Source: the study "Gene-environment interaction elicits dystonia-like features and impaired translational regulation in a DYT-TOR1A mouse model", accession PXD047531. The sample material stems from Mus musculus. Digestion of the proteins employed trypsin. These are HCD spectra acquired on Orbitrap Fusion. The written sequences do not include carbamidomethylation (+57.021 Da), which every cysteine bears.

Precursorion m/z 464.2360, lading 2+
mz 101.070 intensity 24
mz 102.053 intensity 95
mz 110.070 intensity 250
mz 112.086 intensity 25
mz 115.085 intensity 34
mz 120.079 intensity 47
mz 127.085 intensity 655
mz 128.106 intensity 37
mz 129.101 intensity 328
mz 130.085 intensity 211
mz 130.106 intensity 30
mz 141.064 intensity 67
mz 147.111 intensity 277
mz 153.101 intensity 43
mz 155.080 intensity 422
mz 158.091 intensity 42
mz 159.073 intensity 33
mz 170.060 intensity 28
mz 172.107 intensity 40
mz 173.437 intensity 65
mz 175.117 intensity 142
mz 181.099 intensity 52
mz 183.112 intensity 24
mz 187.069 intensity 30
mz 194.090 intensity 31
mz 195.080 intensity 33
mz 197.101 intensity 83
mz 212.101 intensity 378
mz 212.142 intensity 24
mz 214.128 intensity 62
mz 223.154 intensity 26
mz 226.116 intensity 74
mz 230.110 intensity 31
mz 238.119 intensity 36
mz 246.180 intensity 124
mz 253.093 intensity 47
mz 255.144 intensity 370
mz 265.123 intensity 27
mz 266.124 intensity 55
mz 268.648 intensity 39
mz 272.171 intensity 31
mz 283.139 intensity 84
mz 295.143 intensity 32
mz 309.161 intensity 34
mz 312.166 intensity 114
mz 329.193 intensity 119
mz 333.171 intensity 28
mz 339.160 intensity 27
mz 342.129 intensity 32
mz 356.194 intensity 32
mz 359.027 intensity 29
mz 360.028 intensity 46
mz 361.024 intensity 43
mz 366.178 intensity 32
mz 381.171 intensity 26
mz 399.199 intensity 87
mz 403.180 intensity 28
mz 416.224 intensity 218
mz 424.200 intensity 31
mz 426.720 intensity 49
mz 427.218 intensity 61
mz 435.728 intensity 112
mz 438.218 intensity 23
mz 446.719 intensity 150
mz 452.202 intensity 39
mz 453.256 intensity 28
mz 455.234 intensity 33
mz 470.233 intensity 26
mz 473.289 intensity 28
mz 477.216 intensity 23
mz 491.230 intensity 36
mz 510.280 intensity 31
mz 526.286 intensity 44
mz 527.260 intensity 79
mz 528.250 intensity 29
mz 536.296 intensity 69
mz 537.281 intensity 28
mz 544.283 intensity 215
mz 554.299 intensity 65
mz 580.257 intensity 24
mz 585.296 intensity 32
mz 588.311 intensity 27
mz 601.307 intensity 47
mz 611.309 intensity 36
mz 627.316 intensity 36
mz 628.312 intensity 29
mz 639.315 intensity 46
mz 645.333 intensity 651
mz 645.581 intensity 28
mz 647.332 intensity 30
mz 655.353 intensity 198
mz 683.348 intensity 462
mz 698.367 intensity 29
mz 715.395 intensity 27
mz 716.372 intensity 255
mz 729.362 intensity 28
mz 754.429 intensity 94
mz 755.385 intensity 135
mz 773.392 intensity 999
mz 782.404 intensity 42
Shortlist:
#1 GPGATQSGPR | 99%
Molecular formula: C37H62N14O14
Calculated mass: 926.4570 Da
Intensity explained: 56%
Protein match: Protein bassoon (Bsn, O88737)
Protein positions: 266-275
Taxon: Mus musculus
Fragment ions: imm Q = 101.070, imm R-NH3 = 112.086, a2 = 127.085, b2 = 155.080, y1-NH3 = 158.091, y1 = 175.117, b3-H2O = 194.090, b3 = 212.101, int PGA = 226.116, y2-NH3 = 255.144, y2 = 272.171, b4 = 283.139, y3-NH3 = 312.166, y3 = 329.193, b5-H2O = 366.178, y4-NH3 = 399.199, y4 = 416.224, y9-H2O 2+ = 426.720, y9-NH3 2+ = 427.218, y9 2+ = 435.728, prec-H2O 2+ = 455.234, y5-NH3 = 527.260, y5 = 544.283, y6-H2O = 627.316, y6-NH3 = 628.312, y6 = 645.333, y7-H2O = 698.367, y7 = 716.372, y8-H2O = 755.385, y8 = 773.392